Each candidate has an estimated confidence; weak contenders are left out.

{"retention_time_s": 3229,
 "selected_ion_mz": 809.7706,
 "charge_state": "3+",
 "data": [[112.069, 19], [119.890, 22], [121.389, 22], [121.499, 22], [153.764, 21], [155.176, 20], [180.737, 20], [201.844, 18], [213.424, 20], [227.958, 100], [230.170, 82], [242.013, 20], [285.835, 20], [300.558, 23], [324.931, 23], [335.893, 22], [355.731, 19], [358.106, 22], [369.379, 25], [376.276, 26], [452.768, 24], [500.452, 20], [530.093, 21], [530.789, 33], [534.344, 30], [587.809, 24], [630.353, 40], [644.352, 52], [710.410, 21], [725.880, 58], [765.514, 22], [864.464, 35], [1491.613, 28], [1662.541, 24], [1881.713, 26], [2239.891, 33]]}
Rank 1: (tmt)-DENK(tmt)DNLYLNESASK(tmt)
Estimated probability: 99%
Molecular formula: C96[13C]12H174N23[15N]3O36
Calculated mass: 2426.2898 Da
Share of listed intensity explained: 32%
Protein match: LD31322p (Dmel\CG12301, Q9VUR2)
Position in protein: 667-681
Taxon: Drosophila melanogaster
Neutral mass: 2426.290 Da
Marked peaks: 230.170 [intact tag], 376.276 [y1], 530.789 [b5^2+], 534.344 [y3], 587.809 [b6^2+], 644.352 [b7^2+], 725.880 [b8^2+], 864.464 [y6]

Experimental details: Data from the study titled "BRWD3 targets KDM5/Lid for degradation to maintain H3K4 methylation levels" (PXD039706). The sample material stems from Drosophila melanogaster. Protease used: trypsin. Fragment spectra were generated by HCD and measured on Orbitrap Fusion.